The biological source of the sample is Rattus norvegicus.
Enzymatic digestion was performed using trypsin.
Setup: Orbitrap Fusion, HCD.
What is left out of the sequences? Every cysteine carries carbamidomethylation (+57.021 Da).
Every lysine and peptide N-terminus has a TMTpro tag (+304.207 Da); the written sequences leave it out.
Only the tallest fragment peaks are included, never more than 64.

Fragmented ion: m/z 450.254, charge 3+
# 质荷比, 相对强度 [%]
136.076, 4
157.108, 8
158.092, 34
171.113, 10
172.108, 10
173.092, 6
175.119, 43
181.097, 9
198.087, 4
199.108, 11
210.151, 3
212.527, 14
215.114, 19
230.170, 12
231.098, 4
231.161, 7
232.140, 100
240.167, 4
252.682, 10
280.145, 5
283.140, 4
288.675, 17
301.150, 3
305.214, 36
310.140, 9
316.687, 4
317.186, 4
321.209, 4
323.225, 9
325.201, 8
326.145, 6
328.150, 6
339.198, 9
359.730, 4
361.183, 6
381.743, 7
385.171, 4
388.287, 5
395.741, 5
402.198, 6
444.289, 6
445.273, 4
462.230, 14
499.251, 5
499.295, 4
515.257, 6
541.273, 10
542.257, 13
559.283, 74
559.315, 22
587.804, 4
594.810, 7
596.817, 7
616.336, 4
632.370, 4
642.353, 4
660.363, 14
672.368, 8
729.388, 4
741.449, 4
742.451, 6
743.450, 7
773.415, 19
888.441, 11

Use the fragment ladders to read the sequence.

The precursor sits at m/z 450.254 with charge 3+, so the neutral mass is 1347.740 Da.

y series, C-terminal residue first, counted from water plus a proton (19.018):
y1 175.119: +156.101 = R
y2 232.140: +57.021 = G
y3 361.183: +129.043 = E
y4 462.230: +101.047 = T
y5 559.283: +97.053 = P
y6 672.368: +113.085 = L/I
y7 773.415: +101.047 = T
y8 888.441: +115.026 = D
The whole peptide (MH+) lies 460.31 above the last y ion, matching R with the terminal +304.21

The spectrum is assigned to RDTIPTEGR, calculated mass 1347.743 Da. The masses do not tell L from I, so that choice is not read from the ladders.

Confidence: firm
Assigned peaks: 232.140: y(2), 559.283: y(5), 175.119: y(1), 305.214: intact tag, 158.092: y(1)-NH3, 559.315: b(7)++, 215.114: y(2)-NH3, 773.415: y(7), 288.675: b(2)++, 660.363: b(3)-NH3, 462.230: y(4), 542.257: y(5)-NH3, 199.108: internal PT, 888.441: y(8), 171.113: internal PT-CO, 541.273: y(5)-H2O, 339.198: b(3)++, 181.097: y(3)++, 310.140: internal PTE-H2O, 157.108: y(1)-H2O, 672.368: y(6), 231.161: b(1)++, 328.150: internal PTE, 361.183: y(3), 395.741: b(4)++, 280.145: y(5)++, 231.098: internal TE, 385.171: internal PTEG